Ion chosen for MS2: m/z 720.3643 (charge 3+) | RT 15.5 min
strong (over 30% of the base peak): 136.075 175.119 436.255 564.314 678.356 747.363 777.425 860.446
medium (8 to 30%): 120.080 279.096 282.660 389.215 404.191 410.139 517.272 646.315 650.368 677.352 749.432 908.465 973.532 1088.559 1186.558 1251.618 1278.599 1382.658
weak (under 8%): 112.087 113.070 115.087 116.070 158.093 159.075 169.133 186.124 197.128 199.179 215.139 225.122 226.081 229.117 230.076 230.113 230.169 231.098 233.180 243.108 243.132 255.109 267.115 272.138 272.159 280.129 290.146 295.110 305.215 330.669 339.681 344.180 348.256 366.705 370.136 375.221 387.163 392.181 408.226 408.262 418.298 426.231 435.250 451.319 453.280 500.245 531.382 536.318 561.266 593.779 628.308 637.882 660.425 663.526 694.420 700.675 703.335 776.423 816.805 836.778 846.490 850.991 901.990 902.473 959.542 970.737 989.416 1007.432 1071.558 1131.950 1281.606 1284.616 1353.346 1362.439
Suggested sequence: [+304.2071]-MQNVMYDLITELNDR
Chance of being right: 99%
PTMs: a TMTpro tag on the N-terminus
Chemical formula: C86[13C]7H152N22[15N]2O30S2
Monoisotopic mass: 2158.0723 Da
Share of listed intensity explained: 74%
Bonds covered: 14 of 14
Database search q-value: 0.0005
Marked peaks: y_1 (175.119) | y_2 (290.146) | y_3 (404.191) | y_4 (517.272) | y_5 (646.315) | y_6 (747.363) | y_7 (860.446) | y_8 (973.532) | y_9 (1088.559) | y_10 (1251.618) | y_11 (1382.658) | b_1 (436.255) | b_2 (564.314) | b_3 (678.356) | b_4 (777.425) | b_5 (908.465) | b_7 (1186.558) | y_1-NH3 (158.093) | y_2-H2O (272.138) | y_3-NH3 (387.163) | y_4-NH3 (500.245) | y_5-H2O (628.308) | a_1 (408.262) | a_2 (536.318) | a_3 (650.368) | a_4 (749.432) | int IT-H2O (197.128) | int IT (215.139) | int EL-H2O (225.122) | int DL (229.117) | int ND (230.076) | int TE (231.098) | int QN (243.108) | int EL (243.132) | int MY-CO (267.115) | int YD (279.096) | int MY (295.110) | int ITE (344.180) | int YDL (392.181) | int MYD (410.139) | imm. R-NH3 (112.087) | imm. Y (136.075) | cleaved tag (305.215)

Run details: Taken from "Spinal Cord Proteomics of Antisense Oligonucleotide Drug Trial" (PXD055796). Taxon: Homo sapiens. Conditions of this sample: run type: fraction series; material: spinal cord tissue; extract: high-pH reversed-phase peptide fraction; fraction: 86. Digestion enzyme: trypsin. Instrument and fragmentation method: Orbitrap Astral, HCD.